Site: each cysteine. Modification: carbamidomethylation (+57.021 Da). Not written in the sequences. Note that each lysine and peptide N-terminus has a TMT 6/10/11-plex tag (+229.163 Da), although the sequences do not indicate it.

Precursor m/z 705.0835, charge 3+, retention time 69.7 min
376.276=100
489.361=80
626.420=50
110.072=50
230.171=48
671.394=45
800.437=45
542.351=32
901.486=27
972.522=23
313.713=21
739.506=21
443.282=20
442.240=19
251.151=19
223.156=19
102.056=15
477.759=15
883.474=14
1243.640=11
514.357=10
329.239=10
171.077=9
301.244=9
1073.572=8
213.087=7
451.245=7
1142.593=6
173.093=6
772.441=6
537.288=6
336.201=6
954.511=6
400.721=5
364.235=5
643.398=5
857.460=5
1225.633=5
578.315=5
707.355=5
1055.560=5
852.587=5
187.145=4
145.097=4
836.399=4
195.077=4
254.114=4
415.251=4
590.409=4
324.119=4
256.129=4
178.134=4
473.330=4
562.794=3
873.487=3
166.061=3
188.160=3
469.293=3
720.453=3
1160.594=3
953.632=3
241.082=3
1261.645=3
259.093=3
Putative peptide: VNVEETATSTILHIK
Certainty: 99%
Close rivals: n/a
Modifications: only the fixed ones | Theoretical neutral mass: 2112.2196 Da | Precursor error: +4.3 ppm | Matched intensity: 83% | Bond coverage: 14 of 14 | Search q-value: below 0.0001 | Protein: Titin (Ttn, A2ASS6) | Location: 26147-26161 | Organism: Mus musculus | Precursor neutral mass: 2112.229 Da | Residues whose order the peaks leave open: none
Ion assignments: 376.276: y1+ | 489.361: y2+ | 626.420: y3+ | 110.072: Imm-H | 230.171: whole tag | 671.394: b4+ | 800.437: b5+ | 542.351: b3+ | 901.486: b6+ | 972.522: b7+ | 313.713: y3++ | 739.506: y4+ | 443.282: b2+ | 251.151: internal LH | 223.156: internal LH-CO | 102.056: Imm-E | 883.474: b6-H2O+ | 1243.640: b10-H2O+ | 514.357: a3+ | 329.239: b1+ | 301.244: a1+ | 1073.572: b8+ | 1142.593: b9-H2O+ | 173.093: internal TA | 772.441: a5+ | 954.511: b7-H2O+ | 364.235: internal ILH | 643.398: a4+ | 1055.560: b8-H2O+ | 852.587: y5+ | 145.097: internal TA-CO | 873.487: a6+ | 1160.594: b9+ | 953.632: y6+ | 241.082: internal EE-H2O | 1261.645: b10+ | 259.093: internal EE
Likely co-fragmented peptide: NAYEESLDQLETLK (3+), giving 415.251: b2+ | 578.315: b3+ | 590.409: y3+ | 707.355: b4+ | 836.399: b5+

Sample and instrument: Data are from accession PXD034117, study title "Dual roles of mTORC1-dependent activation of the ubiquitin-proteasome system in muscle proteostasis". The sample was prepared from Mus musculus. Digestion enzyme: trypsin. Spectra were acquired on Q Exactive HF.